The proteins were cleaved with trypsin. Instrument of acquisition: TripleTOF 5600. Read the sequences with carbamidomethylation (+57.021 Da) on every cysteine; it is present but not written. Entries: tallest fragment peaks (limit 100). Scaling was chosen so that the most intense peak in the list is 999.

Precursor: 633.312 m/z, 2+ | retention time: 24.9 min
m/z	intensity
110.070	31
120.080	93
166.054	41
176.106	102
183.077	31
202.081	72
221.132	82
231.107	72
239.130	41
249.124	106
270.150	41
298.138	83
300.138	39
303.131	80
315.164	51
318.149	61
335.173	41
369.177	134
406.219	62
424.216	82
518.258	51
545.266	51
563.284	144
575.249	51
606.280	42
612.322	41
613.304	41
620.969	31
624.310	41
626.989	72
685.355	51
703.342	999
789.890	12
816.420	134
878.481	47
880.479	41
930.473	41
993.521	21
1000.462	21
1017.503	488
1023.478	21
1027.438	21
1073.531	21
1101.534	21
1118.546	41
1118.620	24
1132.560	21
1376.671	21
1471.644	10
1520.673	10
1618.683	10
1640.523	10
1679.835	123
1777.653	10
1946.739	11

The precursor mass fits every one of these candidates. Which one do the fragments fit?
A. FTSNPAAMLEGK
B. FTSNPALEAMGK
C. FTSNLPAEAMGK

The answer is C, FTSNLPAEAMGK. Number of matched b and y ions: 5 for A, 7 for B and 10 for C.

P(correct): 0.99
Ions assigned: 335.173 -> y3 | 406.219 -> y4 | 606.280 -> y6 | 703.342 -> y7 | 816.420 -> y8 | 930.473 -> y9 | 1017.503 -> y10 | 1118.546 -> y11 | 249.124 -> b2 | 563.284 -> b5 | 1000.462 -> y10-NH3 | 1101.534 -> y11-NH3 | 318.149 -> b3-H2O | 545.266 -> b5-H2O | 221.132 -> a2 | 624.310 -> parent-H2O++ | 202.081 -> internal-SN | 298.138 -> internal-PAE | 303.131 -> internal-TSN | 315.164 -> internal-SNL | 369.177 -> internal-PAEA | 120.080 -> imm. F